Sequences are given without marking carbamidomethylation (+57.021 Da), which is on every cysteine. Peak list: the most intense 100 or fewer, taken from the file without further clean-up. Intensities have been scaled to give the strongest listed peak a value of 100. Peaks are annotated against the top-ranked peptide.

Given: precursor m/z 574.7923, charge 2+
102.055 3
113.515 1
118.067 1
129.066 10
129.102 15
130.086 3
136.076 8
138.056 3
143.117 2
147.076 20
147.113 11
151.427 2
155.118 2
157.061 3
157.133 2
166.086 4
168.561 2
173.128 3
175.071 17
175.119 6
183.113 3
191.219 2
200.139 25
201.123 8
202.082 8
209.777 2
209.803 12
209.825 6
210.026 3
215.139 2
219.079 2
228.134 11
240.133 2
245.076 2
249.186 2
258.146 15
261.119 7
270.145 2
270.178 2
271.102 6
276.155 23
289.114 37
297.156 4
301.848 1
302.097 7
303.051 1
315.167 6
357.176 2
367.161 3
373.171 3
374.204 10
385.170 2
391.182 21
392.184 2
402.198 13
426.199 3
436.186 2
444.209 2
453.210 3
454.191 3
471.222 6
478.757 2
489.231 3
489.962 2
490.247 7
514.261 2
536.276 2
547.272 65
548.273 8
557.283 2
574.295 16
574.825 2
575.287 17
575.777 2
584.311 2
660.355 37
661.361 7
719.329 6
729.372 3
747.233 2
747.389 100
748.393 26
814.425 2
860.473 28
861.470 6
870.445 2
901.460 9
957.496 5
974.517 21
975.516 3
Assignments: 147.113: y_1, 276.155: y_2, 391.182: y_3, 490.247: y_4, 547.272: y_5, 660.355: y_6, 747.389: y_7, 860.473: y_8, 974.517: y_9, 175.071: b_2, 289.114: b_3, 402.198: b_4, 489.231: b_5, 129.102: y_1-18, 130.086: y_1-17, 258.146: y_2-18, 373.171: y_3-18, 729.372: y_7-18, 957.496: y_9-17, 478.757: y_9-18^2, 157.061: b_2-18, 271.102: b_3-18, 385.170: b_4-17, 471.222: b_5-18, 147.076: a_2, 261.119: a_3, 374.204: a_4, 173.128: int LS-28, 183.113: int LS-18, 200.139: int NL-28, 201.123: int LS, 202.082: int SN, 228.134: int NL, 245.076: int DE, 297.156: int SNL-18, 315.167: int SNL, 102.055: E immonium, 392.184: y_3 M+1, 548.273: y_5 M+1, 661.361: y_6 M+1, 748.393: y_7 M+1, 861.470: y_8 M+1, 975.516: y_9 M+1
Top hit: SSNLSIGVDEK
Conf.: very high
Not ruled out: none
PTMs: none | Precursor error: -1.8 ppm | Intensity explained: 78% | Bonds covered: 9 of 10 | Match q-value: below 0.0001 | From protein: Xanthine/uracil permease (BSQ49_09045, A0A3S6QQL7) | Protein positions: 9-19 | Taxon: Liquorilactobacillus hordei | Observed mass: 1147.570 Da

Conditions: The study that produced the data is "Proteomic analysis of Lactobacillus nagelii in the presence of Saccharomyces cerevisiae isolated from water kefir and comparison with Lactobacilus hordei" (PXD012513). Sample details: organism: Liquorilactobacillus hordei; strain: TMW 1.1822; material: whole culture cells; treatment: none (single culture); time: 10 hour; medium: water kefir medium. Protease used: trypsin. Mass spectrometer Q Exactive HF, fragmentation HCD.